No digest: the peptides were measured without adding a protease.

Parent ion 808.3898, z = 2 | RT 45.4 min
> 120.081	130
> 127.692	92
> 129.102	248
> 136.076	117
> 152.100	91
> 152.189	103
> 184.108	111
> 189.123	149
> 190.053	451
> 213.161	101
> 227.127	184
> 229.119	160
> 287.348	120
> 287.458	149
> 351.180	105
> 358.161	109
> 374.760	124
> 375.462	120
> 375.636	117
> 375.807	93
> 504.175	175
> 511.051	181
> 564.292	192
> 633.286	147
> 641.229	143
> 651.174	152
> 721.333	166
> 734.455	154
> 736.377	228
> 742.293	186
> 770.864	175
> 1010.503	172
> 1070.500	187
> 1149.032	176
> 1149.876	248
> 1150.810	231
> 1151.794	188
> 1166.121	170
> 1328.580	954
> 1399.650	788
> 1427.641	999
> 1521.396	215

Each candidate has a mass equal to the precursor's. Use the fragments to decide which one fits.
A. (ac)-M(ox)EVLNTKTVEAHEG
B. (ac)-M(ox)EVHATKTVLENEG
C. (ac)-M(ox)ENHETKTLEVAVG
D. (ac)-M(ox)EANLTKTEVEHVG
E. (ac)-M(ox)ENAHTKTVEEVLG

E. The matched b and y ions number 2 for A, 2 for B, 3 for C, 4 for D and 9 for E.

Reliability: very strong
Labelled peaks: 189.123 is y2 +LG | 190.053 is b1 +(ac)-M(ox) | 504.175 is b4 +ENA | 641.229 is b5 +H | 742.293 is b6 +T | 1070.500 is b9 +KTV | 1328.580 is b11 +EE | 1427.641 is b12 +V | 770.864 is b13 2+ +L | 1399.650 is a12 | 358.161 is VEE internal